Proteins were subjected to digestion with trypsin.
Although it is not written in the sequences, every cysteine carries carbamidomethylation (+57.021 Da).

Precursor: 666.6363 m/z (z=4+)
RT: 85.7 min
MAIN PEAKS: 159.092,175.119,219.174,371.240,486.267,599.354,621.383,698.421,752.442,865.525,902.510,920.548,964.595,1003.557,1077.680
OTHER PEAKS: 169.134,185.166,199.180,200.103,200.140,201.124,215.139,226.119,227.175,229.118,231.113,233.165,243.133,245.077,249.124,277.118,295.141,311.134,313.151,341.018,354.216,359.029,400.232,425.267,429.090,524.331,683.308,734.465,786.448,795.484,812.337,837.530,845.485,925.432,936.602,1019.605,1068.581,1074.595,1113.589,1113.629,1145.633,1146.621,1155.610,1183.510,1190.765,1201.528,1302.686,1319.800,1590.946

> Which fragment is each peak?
{"y_1": 175.119, "int LL-CO": 199.180, "int AQ": 200.103, "int ID-CO": 201.124, "int LE-CO": 215.139, "int LL": 227.175, "int ID": 229.118, "int LE": 243.133, "y_3-NH3": 354.216, "y_3": 371.240, "y_4": 486.267, "y_5": 599.354, "y_6": 698.421, "b_8": 752.442, "a_9": 837.530, "y_7": 845.485, "b_9": 865.525, "y_8": 902.510, "a_10": 936.602, "b_10": 964.595, "y_9": 1003.557, "y_10": 1074.595, "b_11": 1077.680, "y_11": 1145.633, "b_12": 1190.765, "b_13": 1319.800}

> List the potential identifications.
{"GVLRPGTALVLLEAQAATGFVIDPVR": "99%"}

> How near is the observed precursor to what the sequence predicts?
The theoretical value, m/z 666.6365, yields a relative error of -0.3 ppm.

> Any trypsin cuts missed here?
No.

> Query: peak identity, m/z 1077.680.
m/z 1077.680 is labelled b_11, which refers to the first 11 residues (GVLRPGTALVL), charge 1+.